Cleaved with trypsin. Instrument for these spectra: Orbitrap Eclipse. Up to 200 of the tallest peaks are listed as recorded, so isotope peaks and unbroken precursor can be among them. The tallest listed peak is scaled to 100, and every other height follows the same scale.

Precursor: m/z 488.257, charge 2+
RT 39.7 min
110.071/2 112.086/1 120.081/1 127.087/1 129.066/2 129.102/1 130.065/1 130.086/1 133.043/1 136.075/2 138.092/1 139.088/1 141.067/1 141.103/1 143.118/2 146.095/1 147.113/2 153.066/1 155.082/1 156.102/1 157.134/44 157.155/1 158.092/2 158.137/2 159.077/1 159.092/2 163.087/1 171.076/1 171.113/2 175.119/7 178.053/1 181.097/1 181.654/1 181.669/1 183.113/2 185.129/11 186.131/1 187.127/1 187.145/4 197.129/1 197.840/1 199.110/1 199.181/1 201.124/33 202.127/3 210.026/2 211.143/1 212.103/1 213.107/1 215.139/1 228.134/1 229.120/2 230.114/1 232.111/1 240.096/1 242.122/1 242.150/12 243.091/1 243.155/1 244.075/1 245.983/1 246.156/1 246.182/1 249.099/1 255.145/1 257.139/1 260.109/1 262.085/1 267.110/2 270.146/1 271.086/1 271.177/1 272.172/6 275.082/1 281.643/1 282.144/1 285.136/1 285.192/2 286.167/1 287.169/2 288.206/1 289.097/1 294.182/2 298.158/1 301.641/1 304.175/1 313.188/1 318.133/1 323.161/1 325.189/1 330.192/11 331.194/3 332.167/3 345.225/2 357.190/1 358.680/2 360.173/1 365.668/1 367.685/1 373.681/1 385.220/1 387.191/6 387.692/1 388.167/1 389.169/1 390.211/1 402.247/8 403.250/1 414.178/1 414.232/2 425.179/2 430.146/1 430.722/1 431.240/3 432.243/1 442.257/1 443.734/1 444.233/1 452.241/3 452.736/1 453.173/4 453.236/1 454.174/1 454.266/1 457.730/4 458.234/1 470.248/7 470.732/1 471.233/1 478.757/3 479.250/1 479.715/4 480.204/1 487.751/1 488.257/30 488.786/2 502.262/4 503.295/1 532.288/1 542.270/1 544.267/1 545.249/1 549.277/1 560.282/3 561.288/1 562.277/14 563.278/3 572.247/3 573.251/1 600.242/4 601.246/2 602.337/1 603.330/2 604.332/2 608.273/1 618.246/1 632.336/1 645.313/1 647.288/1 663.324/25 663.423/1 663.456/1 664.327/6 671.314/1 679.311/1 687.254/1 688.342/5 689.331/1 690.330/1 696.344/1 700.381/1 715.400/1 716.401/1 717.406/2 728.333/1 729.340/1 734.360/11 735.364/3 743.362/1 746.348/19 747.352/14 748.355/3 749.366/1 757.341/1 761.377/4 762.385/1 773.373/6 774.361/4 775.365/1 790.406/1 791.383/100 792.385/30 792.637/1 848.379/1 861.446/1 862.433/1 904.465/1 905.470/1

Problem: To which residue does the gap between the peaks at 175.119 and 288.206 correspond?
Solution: Gap: 113.087 | Match: leucine or isoleucine (L/I) | Residue mass: 113.084

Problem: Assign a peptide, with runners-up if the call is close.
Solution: ALGATC[Carbamidomethyl]GGIR
Est. probability: 0.99

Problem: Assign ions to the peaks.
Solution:
112.086  R-NH3 immonium
129.066  int(GA)
133.043  C(cam) immonium
143.118  int(LG-CO)
157.134  a2
158.092  y1-NH3
158.137  a2 iso1
171.113  int(LG)
175.119  y1
185.129  b2
186.131  b2 iso1
212.103  int(GAT-H2O)
228.134  int(GGI)
230.114  int(GAT)
242.150  b3
243.155  b3 iso1
244.075  int(TC[Carbamidomethyl]-H2O)
262.085  int(TC[Carbamidomethyl])
271.177  y2-NH3
275.082  int(C[Carbamidomethyl]GG)
281.643  y5++
285.192  a4
288.206  y2
313.188  b4
323.161  y6-H2O++
332.167  y6++
345.225  y3
358.680  y7-H2O++
367.685  y7++
385.220  y4-NH3
387.191  y8-H2O++
387.692  y8-H2O++ iso1
388.167  int(C[Carbamidomethyl]GGI)
402.247  y4
403.250  y4 iso1
414.232  b5
443.734  y9-H2O++
444.233  y9-H2O++ iso1
452.736  y9++
453.236  y9++ iso1
479.250  parent-H2O++
488.257  parent++
545.249  y5-NH3
562.277  y5
563.278  y5 iso1
645.313  y6-H2O
663.324  y6
664.327  y6 iso1
734.360  y7
735.364  y7 iso1
773.373  y8-H2O
774.361  y8-NH3
775.365  y8-NH3 iso1
791.383  y8
792.385  y8 iso1
904.465  y9
905.470  y9 iso1

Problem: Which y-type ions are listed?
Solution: y1, y2, y3, y4, y5, y6, y7, y8 and y9.